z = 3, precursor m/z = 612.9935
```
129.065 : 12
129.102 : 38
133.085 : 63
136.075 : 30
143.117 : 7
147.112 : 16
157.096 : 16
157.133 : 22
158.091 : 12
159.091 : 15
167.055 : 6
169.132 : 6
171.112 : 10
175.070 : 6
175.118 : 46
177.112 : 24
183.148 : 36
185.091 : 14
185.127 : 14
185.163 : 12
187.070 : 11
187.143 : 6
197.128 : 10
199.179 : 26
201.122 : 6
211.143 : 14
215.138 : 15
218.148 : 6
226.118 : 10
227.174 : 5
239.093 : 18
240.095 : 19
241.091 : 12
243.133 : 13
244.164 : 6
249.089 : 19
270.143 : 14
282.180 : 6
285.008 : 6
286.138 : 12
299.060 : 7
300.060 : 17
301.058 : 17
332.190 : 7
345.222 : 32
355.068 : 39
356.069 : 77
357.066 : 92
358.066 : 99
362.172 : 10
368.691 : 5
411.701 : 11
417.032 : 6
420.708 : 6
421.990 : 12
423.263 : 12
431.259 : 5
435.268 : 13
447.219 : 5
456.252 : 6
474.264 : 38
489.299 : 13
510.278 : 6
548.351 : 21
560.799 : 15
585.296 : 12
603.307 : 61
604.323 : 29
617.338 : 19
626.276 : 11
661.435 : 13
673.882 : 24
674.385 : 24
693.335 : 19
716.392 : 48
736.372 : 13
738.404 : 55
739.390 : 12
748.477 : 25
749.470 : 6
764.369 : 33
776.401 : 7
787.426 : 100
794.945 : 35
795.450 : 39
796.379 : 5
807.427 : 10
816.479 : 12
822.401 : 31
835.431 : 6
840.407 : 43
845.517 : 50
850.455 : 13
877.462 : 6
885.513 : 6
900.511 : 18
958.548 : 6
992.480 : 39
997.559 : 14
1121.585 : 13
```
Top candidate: unassigned
Neutral mass: 1835.959 Da

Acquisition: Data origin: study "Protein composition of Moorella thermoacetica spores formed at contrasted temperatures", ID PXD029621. Source species: Moorella thermoacetica ATCC 39073. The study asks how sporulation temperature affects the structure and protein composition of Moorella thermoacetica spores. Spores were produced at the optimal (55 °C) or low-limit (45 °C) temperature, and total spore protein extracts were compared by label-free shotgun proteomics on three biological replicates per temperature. The sample: strain: ATCC 39073; material: spores; treatment: sporulation at 55 °C; medium: meat liver agar; extract: total spore protein extract. Digested with trypsin. Instrument = Exactive Plus; fragmentation = HCD.